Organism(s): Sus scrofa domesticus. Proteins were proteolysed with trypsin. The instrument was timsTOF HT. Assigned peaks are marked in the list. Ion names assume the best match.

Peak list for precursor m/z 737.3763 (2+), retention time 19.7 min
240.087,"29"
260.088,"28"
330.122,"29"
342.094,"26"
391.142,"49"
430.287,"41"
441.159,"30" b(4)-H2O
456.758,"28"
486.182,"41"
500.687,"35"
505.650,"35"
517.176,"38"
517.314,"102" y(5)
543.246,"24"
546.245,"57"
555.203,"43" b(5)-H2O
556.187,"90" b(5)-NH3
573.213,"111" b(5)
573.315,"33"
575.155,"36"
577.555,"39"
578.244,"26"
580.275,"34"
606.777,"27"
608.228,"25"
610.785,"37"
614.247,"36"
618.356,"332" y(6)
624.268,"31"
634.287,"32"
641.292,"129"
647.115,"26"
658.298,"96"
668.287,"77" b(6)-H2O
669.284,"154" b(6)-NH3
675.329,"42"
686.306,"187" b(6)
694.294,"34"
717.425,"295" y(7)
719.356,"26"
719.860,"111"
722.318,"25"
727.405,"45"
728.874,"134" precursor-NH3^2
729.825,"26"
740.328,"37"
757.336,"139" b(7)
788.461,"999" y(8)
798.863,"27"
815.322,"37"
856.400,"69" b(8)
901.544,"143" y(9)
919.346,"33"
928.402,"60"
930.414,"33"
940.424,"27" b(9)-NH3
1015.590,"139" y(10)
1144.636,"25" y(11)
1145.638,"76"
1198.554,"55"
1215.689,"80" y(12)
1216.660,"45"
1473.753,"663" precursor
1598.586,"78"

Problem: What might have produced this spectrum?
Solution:
  EEAENIAVTSGVVR (high)

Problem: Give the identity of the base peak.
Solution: At m/z 788.461 the ion is y(8), which denotes the last 8 residues (AVTSGVVR), charge 1+.

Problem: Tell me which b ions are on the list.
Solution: b5, b6, b7 and b8.